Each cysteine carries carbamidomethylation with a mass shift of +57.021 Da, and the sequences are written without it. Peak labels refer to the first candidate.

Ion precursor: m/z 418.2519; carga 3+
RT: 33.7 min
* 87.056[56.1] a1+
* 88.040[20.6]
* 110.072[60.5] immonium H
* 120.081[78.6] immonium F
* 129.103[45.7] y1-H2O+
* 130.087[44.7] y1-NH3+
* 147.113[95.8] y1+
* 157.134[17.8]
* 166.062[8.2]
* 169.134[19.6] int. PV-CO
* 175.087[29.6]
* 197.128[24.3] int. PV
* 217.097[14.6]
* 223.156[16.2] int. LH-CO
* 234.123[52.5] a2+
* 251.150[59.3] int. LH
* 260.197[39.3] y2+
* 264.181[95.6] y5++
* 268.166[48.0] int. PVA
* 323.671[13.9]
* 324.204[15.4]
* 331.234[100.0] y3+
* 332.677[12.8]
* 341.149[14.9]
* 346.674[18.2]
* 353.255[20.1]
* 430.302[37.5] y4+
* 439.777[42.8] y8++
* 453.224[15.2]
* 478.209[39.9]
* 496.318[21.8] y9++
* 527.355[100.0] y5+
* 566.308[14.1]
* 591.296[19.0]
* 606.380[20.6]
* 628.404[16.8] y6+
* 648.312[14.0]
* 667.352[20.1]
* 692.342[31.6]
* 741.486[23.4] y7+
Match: NFLHLTPVAIK - 99%
Formula: C60H97N15O14
Source protein: Small ribosomal subunit protein mS35 (MRPS35, P82673)
Location: 110-120
Observed mass: 1251.734 Da
Order not fixed by the main ion series: N1-F2

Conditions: This sample is of Homo sapiens origin. Sample conditions: run type: fraction series; strain: Hep3B; material: cells; health: hepatocellular carcinoma; method: Q Exactive, data-dependent LC-MS/MS; fraction: fraction 17. Fragmentation was carried out by HCD.